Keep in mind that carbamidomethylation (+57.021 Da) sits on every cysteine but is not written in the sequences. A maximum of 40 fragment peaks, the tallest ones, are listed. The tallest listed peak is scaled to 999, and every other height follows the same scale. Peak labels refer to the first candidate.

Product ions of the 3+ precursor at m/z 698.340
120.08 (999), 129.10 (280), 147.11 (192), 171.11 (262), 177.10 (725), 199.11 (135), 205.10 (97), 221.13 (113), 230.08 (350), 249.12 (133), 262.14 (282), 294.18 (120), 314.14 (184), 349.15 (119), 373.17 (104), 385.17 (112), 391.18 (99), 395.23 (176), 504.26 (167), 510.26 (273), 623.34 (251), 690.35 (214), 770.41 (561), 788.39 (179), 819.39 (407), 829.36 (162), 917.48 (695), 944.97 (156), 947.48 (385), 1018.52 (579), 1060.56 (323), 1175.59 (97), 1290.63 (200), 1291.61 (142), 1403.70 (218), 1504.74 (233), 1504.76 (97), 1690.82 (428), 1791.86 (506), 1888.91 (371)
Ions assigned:
147.11: y1
262.14: y2
391.18: y3
504.26: y4
690.35: y5
819.39: y6
947.48: y7
1060.56: y8
1175.59: y9
1290.63: y10
1403.70: y11
1504.74: y12
788.39: y13^2
1690.82: y14
1791.86: y15
1888.91: y16
944.97: y16^2
205.10: b2
129.10: y1-H2O
373.17: y3-H2O
177.10: a2
171.11: PT-CO internal
199.11: PT internal
314.14: PTD internal
385.17: PTDA internal
120.08: imm F
Candidate: GFPTDATLDDIKEWLEDK
Confidence: 99%
Modified residues: none | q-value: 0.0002 | Neutral mass: 2091.998 Da | Residues whose order the peaks leave open: G1-F2

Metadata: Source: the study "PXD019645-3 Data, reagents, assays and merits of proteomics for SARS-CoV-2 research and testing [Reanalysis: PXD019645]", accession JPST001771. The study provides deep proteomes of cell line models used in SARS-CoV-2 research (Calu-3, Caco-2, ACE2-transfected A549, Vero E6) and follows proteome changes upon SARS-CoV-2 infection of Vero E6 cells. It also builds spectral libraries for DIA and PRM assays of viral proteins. The sample: material: cells. Proteolysis: trypsin. These spectra were measured on Orbitrap Fusion Lumos.